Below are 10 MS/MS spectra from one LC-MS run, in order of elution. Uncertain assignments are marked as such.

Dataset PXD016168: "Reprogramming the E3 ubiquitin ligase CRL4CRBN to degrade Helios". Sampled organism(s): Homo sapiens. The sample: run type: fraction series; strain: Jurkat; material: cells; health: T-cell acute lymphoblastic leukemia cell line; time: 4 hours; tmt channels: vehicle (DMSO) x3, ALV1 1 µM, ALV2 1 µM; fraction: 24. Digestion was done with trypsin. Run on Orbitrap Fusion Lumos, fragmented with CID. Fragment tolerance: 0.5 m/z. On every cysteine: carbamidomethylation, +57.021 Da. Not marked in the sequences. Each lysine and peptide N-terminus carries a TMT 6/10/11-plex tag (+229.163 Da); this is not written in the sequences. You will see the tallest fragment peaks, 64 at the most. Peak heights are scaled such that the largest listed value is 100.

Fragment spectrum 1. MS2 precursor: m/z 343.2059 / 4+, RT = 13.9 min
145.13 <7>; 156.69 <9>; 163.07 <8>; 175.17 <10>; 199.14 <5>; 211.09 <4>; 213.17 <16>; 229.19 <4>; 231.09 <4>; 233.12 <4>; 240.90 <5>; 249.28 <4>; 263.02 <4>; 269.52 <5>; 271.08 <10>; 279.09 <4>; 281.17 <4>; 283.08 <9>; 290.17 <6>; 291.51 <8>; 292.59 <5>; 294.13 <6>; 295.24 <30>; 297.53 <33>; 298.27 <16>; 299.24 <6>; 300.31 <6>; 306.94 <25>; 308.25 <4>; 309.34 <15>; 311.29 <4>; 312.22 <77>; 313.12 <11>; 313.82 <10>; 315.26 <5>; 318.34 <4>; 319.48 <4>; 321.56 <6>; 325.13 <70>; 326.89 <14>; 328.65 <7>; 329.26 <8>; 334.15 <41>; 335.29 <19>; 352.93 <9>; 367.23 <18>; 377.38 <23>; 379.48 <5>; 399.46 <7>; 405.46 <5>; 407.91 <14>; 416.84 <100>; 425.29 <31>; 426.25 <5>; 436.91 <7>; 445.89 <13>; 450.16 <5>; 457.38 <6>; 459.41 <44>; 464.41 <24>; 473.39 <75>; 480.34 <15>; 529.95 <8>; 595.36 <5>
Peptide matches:
  HLHSAGIIHR: confident
Bond coverage: 9 of 9; Precursor neutral mass: 1368.794 Da
Ions assigned: 175.17 y1; 312.22 y2; 156.69 y2^2; 425.29 y3; 213.17 y3^2; 595.36 y5; 298.27 y5^2; 334.15 y6^2; 377.38 y7^2; 445.89 y8^2; 367.23 b1; 480.34 b2; 309.34 b3^2; 352.93 b4^2; 416.84 b6^2; 473.39 b7^2; 529.95 b8^2; 407.91 b6-18^2; 464.41 b7-18^2; 426.25 y3 M+1

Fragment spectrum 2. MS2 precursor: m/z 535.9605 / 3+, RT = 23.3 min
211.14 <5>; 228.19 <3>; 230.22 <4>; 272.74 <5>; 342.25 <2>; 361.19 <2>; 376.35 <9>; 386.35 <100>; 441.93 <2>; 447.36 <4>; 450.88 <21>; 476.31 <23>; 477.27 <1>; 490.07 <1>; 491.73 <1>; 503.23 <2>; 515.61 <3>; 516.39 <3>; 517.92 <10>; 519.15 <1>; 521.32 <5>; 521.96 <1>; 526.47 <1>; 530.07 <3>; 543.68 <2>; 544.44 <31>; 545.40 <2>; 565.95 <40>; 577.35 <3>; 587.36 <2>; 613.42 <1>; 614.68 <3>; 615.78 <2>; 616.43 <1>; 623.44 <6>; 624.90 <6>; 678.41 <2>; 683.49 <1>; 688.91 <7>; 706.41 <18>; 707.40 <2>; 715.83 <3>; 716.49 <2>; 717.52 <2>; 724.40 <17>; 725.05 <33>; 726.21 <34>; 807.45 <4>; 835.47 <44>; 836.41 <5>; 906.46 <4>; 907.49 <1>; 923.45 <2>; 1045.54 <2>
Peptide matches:
  MDTEEARPAK: confident
Bond coverage: 9 of 9; Precursor neutral mass: 1604.860 Da
Ions assigned: 376.35 y1; 447.36 y2; 544.44 y3; 272.74 y3^2; 386.35 y5^2; 450.88 y6^2; 515.61 y7^2; 565.95 y8^2; 623.44 y9^2; 476.31 b2; 577.35 b3; 706.41 b4; 835.47 b5; 906.46 b6; 530.07 precursor-18^3; 477.27 b2 M+1; 545.40 y3 M+1; 707.40 b4 M+1; 836.41 b5 M+1; 907.49 b6 M+1

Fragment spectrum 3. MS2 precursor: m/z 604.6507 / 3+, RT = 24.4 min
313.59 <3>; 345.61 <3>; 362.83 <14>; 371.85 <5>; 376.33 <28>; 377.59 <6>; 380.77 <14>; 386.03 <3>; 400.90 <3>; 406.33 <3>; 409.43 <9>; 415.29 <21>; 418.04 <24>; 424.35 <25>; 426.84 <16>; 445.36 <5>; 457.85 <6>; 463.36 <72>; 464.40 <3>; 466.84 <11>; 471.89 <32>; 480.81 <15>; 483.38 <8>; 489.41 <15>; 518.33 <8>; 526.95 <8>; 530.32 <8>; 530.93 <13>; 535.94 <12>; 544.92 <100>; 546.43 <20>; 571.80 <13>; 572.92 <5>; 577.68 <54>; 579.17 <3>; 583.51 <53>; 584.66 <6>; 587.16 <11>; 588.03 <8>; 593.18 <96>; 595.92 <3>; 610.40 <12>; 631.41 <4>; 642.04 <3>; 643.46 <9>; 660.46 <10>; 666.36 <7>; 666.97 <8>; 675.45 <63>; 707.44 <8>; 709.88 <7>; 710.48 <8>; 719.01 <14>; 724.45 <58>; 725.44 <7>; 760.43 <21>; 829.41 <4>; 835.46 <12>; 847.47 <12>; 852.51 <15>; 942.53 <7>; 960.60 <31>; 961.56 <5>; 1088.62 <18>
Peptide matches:
  YHTESLQNM[Oxidation]SK: confident
Bond coverage: 9 of 10; Precursor neutral mass: 1810.930 Da
Ions assigned: 376.33 y1; 463.36 y2; 610.40 y3; 724.45 y4; 362.83 y4^2; 852.51 y5; 426.84 y5^2; 483.38 y6^2; 526.95 y7^2; 642.04 y9^2; 530.32 b2; 631.41 b3; 760.43 b4; 380.77 b4^2; 847.47 b5; 424.35 b5^2; 960.60 b6; 480.81 b6^2; 1088.62 b7; 544.92 b7^2; 675.45 b9^2; 719.01 b10^2; 445.36 y2-18; 707.44 y4-17; 835.46 y5-17; 829.41 b5-18; 415.29 b5-18^2; 942.53 b6-18; 471.89 b6-18^2; 535.94 b7-18^2; 666.36 b9-18^2; 464.40 y2 M+1; 725.44 y4 M+1; 961.56 b6 M+1

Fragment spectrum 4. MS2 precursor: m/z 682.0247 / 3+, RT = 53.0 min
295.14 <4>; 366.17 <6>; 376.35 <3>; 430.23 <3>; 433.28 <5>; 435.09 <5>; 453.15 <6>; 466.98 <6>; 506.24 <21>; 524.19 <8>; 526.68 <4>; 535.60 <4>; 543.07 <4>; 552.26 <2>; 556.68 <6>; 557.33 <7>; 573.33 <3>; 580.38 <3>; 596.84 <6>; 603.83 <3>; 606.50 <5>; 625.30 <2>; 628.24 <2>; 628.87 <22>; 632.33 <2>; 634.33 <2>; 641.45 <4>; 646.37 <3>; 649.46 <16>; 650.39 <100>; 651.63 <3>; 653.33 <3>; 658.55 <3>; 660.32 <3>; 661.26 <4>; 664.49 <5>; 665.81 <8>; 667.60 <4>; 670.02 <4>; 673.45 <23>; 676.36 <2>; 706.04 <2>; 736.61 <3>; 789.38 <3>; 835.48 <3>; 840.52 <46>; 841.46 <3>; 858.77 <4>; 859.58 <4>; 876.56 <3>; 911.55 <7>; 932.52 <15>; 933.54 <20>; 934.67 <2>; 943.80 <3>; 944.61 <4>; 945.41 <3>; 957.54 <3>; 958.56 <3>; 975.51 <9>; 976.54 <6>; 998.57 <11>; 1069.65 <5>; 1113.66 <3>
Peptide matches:
  VDESESVHPYVTPVTR: probable
Bond coverage: 4 of 15; Precursor neutral mass: 2043.052 Da
Ions assigned: 932.52 y8; 1069.65 y9; 660.32 b4; 789.38 b5; 975.51 b7; 957.54 b7-18; 976.54 b7 M+1

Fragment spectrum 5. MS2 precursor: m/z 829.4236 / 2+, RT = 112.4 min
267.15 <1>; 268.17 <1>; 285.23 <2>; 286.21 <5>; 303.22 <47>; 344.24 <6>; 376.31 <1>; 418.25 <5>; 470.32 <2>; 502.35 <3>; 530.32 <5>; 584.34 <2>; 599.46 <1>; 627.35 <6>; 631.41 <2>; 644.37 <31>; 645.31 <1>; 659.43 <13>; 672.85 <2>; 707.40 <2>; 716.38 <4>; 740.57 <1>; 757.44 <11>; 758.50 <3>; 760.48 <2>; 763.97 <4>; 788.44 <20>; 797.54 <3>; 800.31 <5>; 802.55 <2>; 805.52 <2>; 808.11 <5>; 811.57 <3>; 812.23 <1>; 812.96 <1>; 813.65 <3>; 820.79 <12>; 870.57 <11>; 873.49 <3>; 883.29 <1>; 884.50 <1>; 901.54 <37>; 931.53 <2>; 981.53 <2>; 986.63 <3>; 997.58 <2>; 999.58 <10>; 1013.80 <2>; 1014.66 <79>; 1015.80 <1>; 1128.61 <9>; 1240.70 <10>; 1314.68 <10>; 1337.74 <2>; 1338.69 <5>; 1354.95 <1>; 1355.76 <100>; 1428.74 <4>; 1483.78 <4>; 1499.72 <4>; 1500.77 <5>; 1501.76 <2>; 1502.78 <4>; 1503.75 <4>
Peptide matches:
  NWEEIIPEDQR: confident
Bond coverage: 9 of 10; Precursor neutral mass: 1656.833 Da
Ions assigned: 303.22 y2; 418.25 y3; 644.37 y5; 757.44 y6; 870.57 y7; 999.58 y8; 1128.61 y9; 1314.68 y10; 344.24 b1; 659.43 b3; 788.44 b4; 901.54 b5; 1014.66 b6; 1240.70 b8; 1355.76 b9; 1483.78 b10; 285.23 y2-18; 286.21 y2-17; 627.35 y5-17; 981.53 y8-18; 997.58 b6-17; 1337.74 b9-18; 1338.69 b9-17; 502.35 a2; 631.41 a3; 760.48 a4; 873.49 a5; 986.63 a6; 820.79 precursor-18^2; 645.31 y5 M+1; 758.50 y6 M+1; 1015.80 b6 M+1

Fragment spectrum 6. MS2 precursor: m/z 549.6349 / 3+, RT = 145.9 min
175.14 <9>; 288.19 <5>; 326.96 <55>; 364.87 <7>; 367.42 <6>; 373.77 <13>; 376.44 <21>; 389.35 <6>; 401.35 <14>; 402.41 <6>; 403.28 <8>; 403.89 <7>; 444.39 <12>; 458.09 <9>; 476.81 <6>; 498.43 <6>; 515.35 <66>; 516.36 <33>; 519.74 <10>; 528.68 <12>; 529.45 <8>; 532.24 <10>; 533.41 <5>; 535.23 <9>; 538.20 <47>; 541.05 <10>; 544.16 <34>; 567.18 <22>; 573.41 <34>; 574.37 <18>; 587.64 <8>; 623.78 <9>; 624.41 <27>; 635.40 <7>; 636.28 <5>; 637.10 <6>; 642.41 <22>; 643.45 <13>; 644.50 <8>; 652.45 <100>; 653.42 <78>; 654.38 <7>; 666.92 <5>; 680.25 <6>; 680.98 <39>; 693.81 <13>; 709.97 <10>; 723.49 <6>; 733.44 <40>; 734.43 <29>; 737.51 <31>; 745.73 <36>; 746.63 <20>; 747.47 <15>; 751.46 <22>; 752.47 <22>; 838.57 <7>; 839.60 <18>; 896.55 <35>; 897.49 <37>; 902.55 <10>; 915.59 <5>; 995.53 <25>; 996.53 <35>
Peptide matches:
  TLECYVHNLLR: possible
  TIECYVHNLLR: possible
The I/L forms fit the peaks equally well.
Precursor neutral mass: 1645.883 Da
Ions assigned (first sequence): 175.14 y1; 288.19 y2; 401.35 y3; 515.35 y4; 652.45 y5; 326.96 y5^2; 751.46 y6; 376.44 y6^2; 458.09 y7^2; 538.20 y8^2; 444.39 b2; 573.41 b3; 733.44 b4; 896.55 b5; 995.53 b6; 567.18 b7^2; 623.78 b8^2; 635.40 y5-17

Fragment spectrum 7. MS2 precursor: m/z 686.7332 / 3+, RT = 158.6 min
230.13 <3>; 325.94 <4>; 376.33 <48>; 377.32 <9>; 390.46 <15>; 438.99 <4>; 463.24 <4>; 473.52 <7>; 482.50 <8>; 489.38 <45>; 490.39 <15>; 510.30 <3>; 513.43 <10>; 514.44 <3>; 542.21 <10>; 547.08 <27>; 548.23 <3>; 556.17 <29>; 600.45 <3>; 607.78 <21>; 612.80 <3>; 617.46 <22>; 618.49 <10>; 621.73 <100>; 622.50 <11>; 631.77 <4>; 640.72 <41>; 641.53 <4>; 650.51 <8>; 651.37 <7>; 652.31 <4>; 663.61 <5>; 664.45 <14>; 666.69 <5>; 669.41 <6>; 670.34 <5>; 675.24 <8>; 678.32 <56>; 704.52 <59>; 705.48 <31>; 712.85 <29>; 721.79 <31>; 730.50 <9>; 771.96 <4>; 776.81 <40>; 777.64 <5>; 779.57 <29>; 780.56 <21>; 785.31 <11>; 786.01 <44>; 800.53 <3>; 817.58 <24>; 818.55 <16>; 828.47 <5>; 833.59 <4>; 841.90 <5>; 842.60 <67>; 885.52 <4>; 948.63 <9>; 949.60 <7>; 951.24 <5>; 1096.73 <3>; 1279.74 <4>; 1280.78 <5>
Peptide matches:
  IAVHEPSFMISQLK: confident
Bond coverage: 11 of 13; Precursor neutral mass: 2057.178 Da
Ions assigned: 376.33 y1; 489.38 y2; 617.46 y3; 704.52 y4; 817.58 y5; 948.63 y6; 1279.74 y9; 640.72 y9^2; 513.43 b3; 650.51 b4; 325.94 b4^2; 779.57 b5; 390.46 b5^2; 438.99 b6^2; 482.50 b7^2; 556.17 b8^2; 621.73 b9^2; 678.32 b10^2; 721.79 b11^2; 785.31 b12^2; 841.90 b13^2; 600.45 y3-17; 800.53 y5-17; 547.08 b8-18^2; 377.32 y1 M+1; 490.39 y2 M+1; 514.44 b3 M+1; 618.49 y3 M+1; 705.48 y4 M+1; 818.55 y5 M+1

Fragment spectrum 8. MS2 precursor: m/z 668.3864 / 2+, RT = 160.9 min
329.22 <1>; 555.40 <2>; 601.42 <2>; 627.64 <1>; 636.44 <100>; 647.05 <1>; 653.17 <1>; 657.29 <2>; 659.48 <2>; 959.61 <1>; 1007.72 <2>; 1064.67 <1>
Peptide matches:
  M[Oxidation]FLNLLSPR: probable
Bond coverage: 1 of 8; Precursor neutral mass: 1334.758 Da
Ions assigned: 1064.67 b7

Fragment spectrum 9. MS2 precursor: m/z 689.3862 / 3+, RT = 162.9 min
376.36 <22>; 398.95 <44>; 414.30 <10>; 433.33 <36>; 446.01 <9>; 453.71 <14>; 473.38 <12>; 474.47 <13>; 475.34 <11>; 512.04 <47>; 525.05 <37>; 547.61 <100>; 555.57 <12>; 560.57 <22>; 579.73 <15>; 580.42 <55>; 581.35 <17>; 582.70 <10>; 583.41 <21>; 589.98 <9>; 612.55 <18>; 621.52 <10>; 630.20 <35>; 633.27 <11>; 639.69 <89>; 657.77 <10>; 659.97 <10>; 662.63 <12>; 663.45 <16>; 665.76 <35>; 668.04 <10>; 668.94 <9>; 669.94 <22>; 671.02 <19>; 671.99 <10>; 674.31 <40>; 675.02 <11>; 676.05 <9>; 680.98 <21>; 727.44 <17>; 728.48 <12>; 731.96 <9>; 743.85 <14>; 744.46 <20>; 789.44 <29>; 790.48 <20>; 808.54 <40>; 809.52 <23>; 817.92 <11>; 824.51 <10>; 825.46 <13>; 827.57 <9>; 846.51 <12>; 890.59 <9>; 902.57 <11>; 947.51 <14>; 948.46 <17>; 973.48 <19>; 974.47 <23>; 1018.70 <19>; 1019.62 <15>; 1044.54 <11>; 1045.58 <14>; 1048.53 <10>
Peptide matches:
  IAPPEAPITGYM[Oxidation]FGK: confident
Bond coverage: 10 of 14; Precursor neutral mass: 2065.137 Da
Ions assigned: 376.36 y1; 433.33 y2; 580.42 y3; 727.44 y4; 890.59 y5; 947.51 y6; 474.47 y6^2; 1048.53 y7; 525.05 y7^2; 630.20 y9^2; 665.76 y10^2; 414.30 b2; 808.54 b6; 1018.70 b8; 560.57 b9^2; 743.85 b12^2; 809.52 b6 M+1; 1019.62 b8 M+1

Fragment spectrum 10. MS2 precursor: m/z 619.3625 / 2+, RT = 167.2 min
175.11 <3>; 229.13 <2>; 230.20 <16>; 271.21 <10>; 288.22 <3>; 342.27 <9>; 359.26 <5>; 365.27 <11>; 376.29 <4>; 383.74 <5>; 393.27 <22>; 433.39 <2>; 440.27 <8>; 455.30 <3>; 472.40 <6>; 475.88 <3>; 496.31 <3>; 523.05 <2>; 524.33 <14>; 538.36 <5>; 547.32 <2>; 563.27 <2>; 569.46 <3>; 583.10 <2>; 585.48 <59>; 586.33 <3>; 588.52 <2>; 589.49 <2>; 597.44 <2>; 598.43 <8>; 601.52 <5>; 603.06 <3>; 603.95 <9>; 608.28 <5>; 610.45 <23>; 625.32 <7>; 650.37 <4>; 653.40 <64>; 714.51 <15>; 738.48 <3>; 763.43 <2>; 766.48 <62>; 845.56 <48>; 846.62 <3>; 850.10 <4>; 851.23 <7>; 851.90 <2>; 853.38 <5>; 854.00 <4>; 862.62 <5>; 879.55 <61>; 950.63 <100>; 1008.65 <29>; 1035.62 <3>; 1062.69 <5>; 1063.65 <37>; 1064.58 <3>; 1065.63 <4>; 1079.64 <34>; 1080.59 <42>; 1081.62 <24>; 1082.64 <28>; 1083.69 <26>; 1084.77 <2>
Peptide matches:
  YMELLALR: confident
Bond coverage: 7 of 7; Precursor neutral mass: 1236.710 Da
Ions assigned: 175.11 y1; 288.22 y2; 359.26 y3; 472.40 y4; 585.48 y5; 714.51 y6; 845.56 y7; 393.27 b1; 524.33 b2; 653.40 b3; 766.48 b4; 879.55 b5; 950.63 b6; 1063.65 b7; 271.21 y2-17; 342.27 y3-17; 455.30 y4-17; 365.27 a1; 496.31 a2; 625.32 a3; 738.48 a4; 610.45 precursor-18^2; 586.33 y5 M+1; 846.62 y7 M+1; 1064.58 b7 M+1